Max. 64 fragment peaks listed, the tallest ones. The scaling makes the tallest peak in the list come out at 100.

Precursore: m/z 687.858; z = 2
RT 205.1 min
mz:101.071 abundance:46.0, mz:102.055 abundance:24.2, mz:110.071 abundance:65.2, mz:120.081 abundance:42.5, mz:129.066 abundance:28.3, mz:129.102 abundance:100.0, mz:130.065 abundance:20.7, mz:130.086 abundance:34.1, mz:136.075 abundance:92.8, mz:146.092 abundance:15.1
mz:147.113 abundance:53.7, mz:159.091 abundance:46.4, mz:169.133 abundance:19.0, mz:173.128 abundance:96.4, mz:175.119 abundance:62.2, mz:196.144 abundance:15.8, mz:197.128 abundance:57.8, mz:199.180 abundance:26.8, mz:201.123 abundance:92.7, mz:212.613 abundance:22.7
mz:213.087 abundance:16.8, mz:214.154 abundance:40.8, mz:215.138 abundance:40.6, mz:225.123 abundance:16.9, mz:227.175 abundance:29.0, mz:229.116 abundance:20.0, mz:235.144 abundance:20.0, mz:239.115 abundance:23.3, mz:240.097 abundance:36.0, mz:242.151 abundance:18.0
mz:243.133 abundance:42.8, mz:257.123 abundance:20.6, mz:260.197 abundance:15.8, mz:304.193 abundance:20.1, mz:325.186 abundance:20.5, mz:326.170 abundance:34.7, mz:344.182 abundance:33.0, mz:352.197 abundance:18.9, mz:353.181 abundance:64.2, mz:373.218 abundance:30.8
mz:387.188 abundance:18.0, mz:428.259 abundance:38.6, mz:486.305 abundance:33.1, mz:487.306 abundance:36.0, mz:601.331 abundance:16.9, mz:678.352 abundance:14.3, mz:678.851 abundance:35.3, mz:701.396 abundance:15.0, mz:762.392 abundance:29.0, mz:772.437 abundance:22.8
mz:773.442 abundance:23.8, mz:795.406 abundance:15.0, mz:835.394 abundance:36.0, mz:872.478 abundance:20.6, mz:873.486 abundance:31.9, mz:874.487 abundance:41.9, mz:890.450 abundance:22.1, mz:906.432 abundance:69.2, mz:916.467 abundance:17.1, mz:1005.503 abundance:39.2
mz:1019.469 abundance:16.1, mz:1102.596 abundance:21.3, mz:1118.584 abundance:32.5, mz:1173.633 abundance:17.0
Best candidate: QQLVASMEEALR
Probability correct: 0.90
Elemental formula: C57H99N17O20S
Monoisotopic mass: 1373.6973 Da
Backbone bonds with an ion: 5 of 11
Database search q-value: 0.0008
Taxon: Callithrix jacchus
Precursor neutral mass: 1373.701 Da
Peaks accounted for:
m/z 101.071: a1
m/z 102.055: immonium E
m/z 175.119: y1
m/z 239.115: b2-18
m/z 240.097: b2-17
m/z 257.123: b2
m/z 352.197: b3-18
m/z 353.181: b3-17
m/z 678.851: precursor-18(2+)
m/z 835.394: y7
m/z 906.432: y8
m/z 1005.503: y9
m/z 1118.584: y10
Likely interfering peptide: SLADLTAVDIPTR, 2+, precursor 686.38. Ions: b2 201.123, y3 373.218, b4 387.188, y4 486.305, y5 601.331, y8 872.478

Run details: Species in the dataset: Callithrix jacchus and Mus musculus. Sample details: health: normal; time: adult; extract: postsynaptic density fraction. Protein cleavage by trypsin. MS/MS on Q Exactive HF-X, fragmentation by HCD.